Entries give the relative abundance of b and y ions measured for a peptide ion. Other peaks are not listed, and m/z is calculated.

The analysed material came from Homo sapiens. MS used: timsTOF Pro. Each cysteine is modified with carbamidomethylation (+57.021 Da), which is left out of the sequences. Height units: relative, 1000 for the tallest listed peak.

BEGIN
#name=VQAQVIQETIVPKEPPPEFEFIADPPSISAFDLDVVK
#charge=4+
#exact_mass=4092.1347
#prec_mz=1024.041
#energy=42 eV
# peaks
228.134 [227] "b2"
299.171 [447] "b3"
345.250 [354] "y3"
427.230 [394] "b4"
526.298 [234] "b5"
573.361 [199] "y5"
597.324 [78] "y11 2+"
645.851 [312] "y12 2+"
694.377 [1000] "y13 2+"
767.441 [266] "b7"
787.409 [43] "y15 2+"
830.967 [238] "b15 2+"
835.456 [167] "y7"
896.484 [227] "b8"
906.493 [252] "y8"
992.541 [316] "b18 2+"
993.525 [43] "y9"
997.531 [454] "b9"
1066.075 [241] "b19 2+"
1130.597 [92] "b20 2+"
1168.589 [160] "y21 2+"
1193.641 [344] "y11"
1204.131 [262] "b21 2+"
1209.684 [227] "b11"
1290.694 [262] "y12"
1387.747 [277] "y13"
1502.774 [92] "y14"
END

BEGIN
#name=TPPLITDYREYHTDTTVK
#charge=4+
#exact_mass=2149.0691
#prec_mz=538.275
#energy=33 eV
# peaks
246.181 [873] "y2"
296.160 [883] "b3"
347.229 [489] "y3"
401.209 [894] "y7 2+"
448.277 [830] "y4"
547.262 [755] "y9 2+"
563.304 [936] "y5"
664.351 [542] "y6"
814.881 [702] "y13 2+"
871.423 [1000] "y14 2+"
END

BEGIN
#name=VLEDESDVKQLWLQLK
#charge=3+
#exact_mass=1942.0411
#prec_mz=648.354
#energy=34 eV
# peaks
388.255 [743] "y3"
501.340 [683] "y4"
679.396 [89] "y11 2+"
687.419 [614] "y5"
788.331 [89] "b7"
800.503 [713] "y6"
801.430 [990] "y13 2+"
865.952 [1000] "y14 2+"
922.494 [832] "y15 2+"
928.561 [584] "y7"
1056.656 [664] "y8"
1155.725 [713] "y9"
1256.637 [287] "b11"
1357.784 [257] "y11"
END

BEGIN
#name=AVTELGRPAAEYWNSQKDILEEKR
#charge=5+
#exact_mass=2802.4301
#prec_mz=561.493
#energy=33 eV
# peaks
515.798 [61] "y8 2+"
561.299 [561] "y4"
674.383 [1000] "y5"
680.365 [817] "y11 2+"
787.467 [480] "y6"
902.494 [514] "y7"
1030.589 [426] "y8"
1245.680 [351] "y10"
END

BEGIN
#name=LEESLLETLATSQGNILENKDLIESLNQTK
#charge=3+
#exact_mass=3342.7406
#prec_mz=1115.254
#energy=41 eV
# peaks
372.177 [734] "b3"
572.293 [449] "b5"
685.377 [523] "b6"
701.880 [1000] "y12 2+"
766.402 [349] "y13 2+"
814.419 [495] "b7"
822.944 [266] "y14 2+"
932.505 [578] "y8"
1072.563 [917] "y19 2+"
1099.588 [422] "b10"
1123.087 [981] "y20 2+"
1158.606 [798] "y21 2+"
1160.616 [486] "y10"
1200.636 [835] "b11"
1206.629 [862] "b22 2+"
1215.148 [477] "y22 2+"
1265.672 [917] "y23 2+"
1330.193 [624] "y24 2+"
1484.772 [550] "b27 2+"
END

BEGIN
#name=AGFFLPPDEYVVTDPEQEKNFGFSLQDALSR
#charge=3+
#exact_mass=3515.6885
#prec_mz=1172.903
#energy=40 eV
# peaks
375.235 [780] "y3"
423.203 [1000] "b4"
446.272 [440] "y4"
536.287 [853] "b5"
845.419 [633] "b8"
983.487 [890] "y17 2+"
1093.564 [679] "y10"
1335.662 [633] "b12"
1491.212 [92] "y26 2+"
END

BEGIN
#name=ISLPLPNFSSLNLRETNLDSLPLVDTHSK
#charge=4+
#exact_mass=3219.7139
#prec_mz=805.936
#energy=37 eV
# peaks
314.207 [884] "b3"
411.260 [611] "b4"
448.745 [1000] "y8 2+"
472.251 [529] "y4"
524.344 [834] "b5"
587.278 [347] "y5"
621.397 [438] "b6"
686.347 [694] "y6"
735.440 [793] "b7"
799.431 [264] "y7"
896.484 [587] "y8"
1063.068 [388] "b19 2+"
1096.600 [240] "y10"
1106.584 [364] "b20 2+"
1243.648 [554] "y22 2+"
1349.196 [438] "y24 2+"
END

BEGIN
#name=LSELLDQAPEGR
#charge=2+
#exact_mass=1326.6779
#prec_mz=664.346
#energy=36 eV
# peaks
330.166 [475] "b3"
443.250 [1000] "b4"
458.236 [992] "y4"
529.273 [408] "y5"
657.331 [567] "y6"
772.358 [675] "y7"
870.457 [458] "b8"
885.442 [783] "y8"
998.527 [392] "y9"
1127.569 [575] "y10"
1214.601 [267] "y11"
END

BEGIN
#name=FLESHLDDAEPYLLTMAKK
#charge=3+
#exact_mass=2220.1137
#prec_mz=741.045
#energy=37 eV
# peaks
579.259 [493] "b10 2+"
627.786 [1000] "b11 2+"
691.417 [548] "y6"
842.404 [740] "b7"
916.467 [582] "y16 2+"
957.431 [534] "b8"
967.565 [431] "y8"
1064.617 [281] "y9"
1157.511 [452] "b10"
END

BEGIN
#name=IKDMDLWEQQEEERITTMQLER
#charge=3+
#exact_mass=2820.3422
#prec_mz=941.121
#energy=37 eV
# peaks
242.186 [1000] "b2"
357.213 [319] "b3"
603.281 [186] "b5"
638.838 [664] "y10 2+"
676.345 [991] "y5"
716.365 [469] "b6"
878.440 [708] "y7"
902.444 [442] "b7"
960.460 [814] "y15 2+"
972.462 [460] "b15 2+"
1031.487 [460] "b8"
1053.500 [850] "y16 2+"
1110.042 [575] "y17 2+"
1159.545 [274] "b9"
1167.555 [540] "y18 2+"
1290.589 [575] "y20 2+"
END

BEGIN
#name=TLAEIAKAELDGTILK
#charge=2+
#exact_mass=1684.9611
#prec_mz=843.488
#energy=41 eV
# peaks
215.139 [443] "b2"
260.197 [349] "y2"
286.176 [286] "b3"
415.219 [1000] "b4"
474.329 [354] "y4"
528.303 [927] "b5"
531.350 [609] "y5"
599.340 [375] "b6"
646.377 [245] "y6"
727.435 [422] "b7"
759.461 [109] "y7"
798.472 [292] "b8"
888.504 [359] "y8"
927.515 [99] "b9"
959.541 [609] "y9"
1040.599 [401] "b10"
1087.636 [297] "y10"
1155.626 [422] "b11"
1158.673 [458] "y11"
1212.647 [354] "b12"
1271.757 [651] "y12"
1313.695 [286] "b13"
1426.779 [318] "b14"
END